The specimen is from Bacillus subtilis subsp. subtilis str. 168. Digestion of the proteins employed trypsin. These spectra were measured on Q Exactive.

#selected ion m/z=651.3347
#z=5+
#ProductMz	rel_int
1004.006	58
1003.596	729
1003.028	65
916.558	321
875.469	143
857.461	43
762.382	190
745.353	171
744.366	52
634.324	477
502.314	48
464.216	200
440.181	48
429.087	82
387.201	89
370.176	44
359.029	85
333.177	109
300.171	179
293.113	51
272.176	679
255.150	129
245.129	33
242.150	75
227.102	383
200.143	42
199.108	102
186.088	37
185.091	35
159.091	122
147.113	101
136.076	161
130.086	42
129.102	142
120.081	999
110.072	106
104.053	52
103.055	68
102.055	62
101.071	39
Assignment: RAAEISKFDLVTHMIYEFPELQGIMGEK (probable)
Formula: C147H230N36O43S2; Intensity explained: 58%; Backbone bonds with an ion: 6 of 27; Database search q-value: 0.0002; Protein: Glycine--tRNA ligase beta subunit (glyS, P54381); Measured neutral mass: 3251.637 Da; Residues whose order the peaks leave open: R1-E20, G23-I24, G26-E27
Interpreted peaks: y1 = 147.113; y3 = 333.177; y4 = 464.216; y6 = 634.324; y7 = 762.382; y8 = 875.469; y1-H2O = 129.102; y1-NH3 = 130.086; y7-H2O = 744.366; y7-NH3 = 745.353; y8-H2O = 857.461; internal-QG = 186.088; internal-PE-CO = 199.108; internal-PE = 227.102; internal-LQ = 242.150; internal-FP = 245.129; internal-YE = 293.113; internal-YEF = 440.181; imm. Q = 101.071; imm. E = 102.055; imm. M = 104.053; imm. H = 110.072; imm. F = 120.081; imm. Y = 136.076